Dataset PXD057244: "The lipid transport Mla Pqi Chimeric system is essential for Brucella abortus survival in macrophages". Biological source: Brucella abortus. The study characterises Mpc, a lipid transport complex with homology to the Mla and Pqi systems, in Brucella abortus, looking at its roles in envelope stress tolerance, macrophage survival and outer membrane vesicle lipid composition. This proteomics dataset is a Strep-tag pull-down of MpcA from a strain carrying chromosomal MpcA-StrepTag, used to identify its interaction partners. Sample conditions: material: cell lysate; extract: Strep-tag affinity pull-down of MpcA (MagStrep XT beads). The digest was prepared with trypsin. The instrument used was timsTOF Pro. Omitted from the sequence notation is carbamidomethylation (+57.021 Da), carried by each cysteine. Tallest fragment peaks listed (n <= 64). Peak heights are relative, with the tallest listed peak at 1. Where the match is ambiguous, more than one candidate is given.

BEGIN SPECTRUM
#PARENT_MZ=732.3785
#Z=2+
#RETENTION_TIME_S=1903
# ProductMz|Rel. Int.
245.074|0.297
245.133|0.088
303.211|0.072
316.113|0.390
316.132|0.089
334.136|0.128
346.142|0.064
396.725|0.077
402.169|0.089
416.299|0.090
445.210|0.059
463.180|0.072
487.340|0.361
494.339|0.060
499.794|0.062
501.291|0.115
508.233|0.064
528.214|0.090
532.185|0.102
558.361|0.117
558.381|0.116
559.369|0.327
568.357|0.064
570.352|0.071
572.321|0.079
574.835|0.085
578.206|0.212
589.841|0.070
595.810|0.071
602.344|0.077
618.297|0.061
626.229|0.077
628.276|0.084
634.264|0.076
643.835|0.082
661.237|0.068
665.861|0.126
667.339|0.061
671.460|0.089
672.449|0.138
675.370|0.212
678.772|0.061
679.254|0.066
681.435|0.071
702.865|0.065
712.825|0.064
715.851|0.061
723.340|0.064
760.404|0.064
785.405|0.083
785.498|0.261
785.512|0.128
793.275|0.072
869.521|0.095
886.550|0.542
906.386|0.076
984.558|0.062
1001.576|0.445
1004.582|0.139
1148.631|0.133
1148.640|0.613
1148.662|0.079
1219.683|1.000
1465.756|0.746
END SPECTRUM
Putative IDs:
#1 DEAFDTNIAALKR (near certain)
Mods: none; Chemical formula: C63H102N18O22; Precursor mass error: +0.6 ppm; Cleavages seen: 10 of 12; Precursor neutral mass: 1462.742 Da; Order not shown by the fragments: D1-E2, K12-R13
Peak identities:
y11: 1219.683
y10: 1148.640
y8: 886.550
y9: 1001.576
b3: 316.113
y4: 487.340
b2: 245.074
y7: 785.498
b5: 578.206
y12-18(2+): 665.861
y5: 558.381
y9(2+): 501.291
y8-17: 869.521
y3: 416.299
y6: 671.460
y10(2+): 574.835
b8: 906.386
y2: 303.211
b4: 463.180
b6-18: 661.237
b6: 679.254
y9-17: 984.558